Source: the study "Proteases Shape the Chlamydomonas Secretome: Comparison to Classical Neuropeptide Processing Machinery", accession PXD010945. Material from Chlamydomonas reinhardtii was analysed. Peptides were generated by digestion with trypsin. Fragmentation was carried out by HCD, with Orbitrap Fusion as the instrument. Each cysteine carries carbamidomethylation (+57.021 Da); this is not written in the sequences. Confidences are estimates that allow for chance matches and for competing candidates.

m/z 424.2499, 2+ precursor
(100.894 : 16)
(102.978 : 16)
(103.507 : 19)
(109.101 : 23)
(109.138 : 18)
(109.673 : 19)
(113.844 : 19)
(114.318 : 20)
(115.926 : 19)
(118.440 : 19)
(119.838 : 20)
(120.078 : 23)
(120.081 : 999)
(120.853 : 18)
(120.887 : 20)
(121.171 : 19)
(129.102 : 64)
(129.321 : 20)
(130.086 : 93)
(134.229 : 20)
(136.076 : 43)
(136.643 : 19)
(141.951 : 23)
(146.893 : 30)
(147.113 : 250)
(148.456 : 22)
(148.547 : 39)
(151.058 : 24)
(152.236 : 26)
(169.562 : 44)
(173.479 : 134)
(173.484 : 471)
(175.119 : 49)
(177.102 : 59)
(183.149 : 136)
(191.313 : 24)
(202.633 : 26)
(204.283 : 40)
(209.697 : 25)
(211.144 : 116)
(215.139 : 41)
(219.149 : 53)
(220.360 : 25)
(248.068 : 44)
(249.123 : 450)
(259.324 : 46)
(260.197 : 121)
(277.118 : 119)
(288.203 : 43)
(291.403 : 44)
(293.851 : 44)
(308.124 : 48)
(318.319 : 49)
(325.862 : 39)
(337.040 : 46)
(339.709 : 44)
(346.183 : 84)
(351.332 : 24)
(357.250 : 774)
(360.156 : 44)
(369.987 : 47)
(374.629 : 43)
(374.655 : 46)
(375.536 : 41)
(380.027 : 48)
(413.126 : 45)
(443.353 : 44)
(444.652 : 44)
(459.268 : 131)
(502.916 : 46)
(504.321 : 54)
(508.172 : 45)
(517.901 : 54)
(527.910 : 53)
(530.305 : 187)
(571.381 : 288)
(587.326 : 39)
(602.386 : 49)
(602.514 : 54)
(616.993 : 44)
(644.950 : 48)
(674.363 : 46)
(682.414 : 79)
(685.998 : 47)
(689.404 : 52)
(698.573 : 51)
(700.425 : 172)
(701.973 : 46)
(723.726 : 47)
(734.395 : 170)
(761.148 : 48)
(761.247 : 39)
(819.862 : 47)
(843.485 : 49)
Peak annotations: y1 +K = 147.113; y2 +L = 260.197; y3 +P = 357.250; y5 +TL = 571.381; y6 +E = 700.425; b2 +FE = 277.118; y1-H2O = 129.102; y1-NH3 = 130.086; y6-H2O = 682.414; b3-H2O = 360.156; a2 = 249.123; int LP-CO = 183.149; int LP = 211.144; int TL = 215.139; immonium F = 120.081
Assignment: FETLPLK
Confidence: 98%
Lower-ranked matches: none
Modifications: none
Chemical formula: C41H66N8O11
Matched intensity: 49%
Bond coverage: 5 of 6
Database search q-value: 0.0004
Observed mass: 846.485 Da
Residues the ladder does not order: T3-L4